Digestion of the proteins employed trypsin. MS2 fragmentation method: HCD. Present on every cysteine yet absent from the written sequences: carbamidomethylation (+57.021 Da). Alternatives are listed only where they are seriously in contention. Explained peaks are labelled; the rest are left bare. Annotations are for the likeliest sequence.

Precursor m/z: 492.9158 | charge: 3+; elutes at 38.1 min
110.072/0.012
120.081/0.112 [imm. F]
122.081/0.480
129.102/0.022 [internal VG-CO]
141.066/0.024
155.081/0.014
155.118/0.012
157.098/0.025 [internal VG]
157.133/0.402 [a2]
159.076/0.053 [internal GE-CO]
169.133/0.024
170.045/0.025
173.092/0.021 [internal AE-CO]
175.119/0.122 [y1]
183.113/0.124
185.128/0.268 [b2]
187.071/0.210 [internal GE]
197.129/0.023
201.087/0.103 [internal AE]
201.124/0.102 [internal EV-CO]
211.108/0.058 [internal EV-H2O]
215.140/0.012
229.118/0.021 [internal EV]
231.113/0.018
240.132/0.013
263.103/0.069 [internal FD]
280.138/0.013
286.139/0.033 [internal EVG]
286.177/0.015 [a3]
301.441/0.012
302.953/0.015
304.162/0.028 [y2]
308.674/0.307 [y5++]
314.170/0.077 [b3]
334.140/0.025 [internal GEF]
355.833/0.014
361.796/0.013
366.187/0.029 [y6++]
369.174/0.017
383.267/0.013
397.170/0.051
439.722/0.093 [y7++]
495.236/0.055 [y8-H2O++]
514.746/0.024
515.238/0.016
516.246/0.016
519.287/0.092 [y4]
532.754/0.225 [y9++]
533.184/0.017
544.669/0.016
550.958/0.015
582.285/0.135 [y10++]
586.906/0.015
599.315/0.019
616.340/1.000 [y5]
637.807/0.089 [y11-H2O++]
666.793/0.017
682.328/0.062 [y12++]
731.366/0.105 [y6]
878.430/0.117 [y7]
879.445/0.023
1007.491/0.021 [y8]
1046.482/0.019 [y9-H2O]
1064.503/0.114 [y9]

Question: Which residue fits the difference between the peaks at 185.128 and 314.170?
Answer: gap=129.042; residue=glutamate (E); residue mass=129.043

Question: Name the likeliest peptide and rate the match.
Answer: LAEVGEFDPSKER
Assignment confidence: 99%

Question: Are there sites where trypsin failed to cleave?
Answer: No cut occurred after K11, so the count is 1.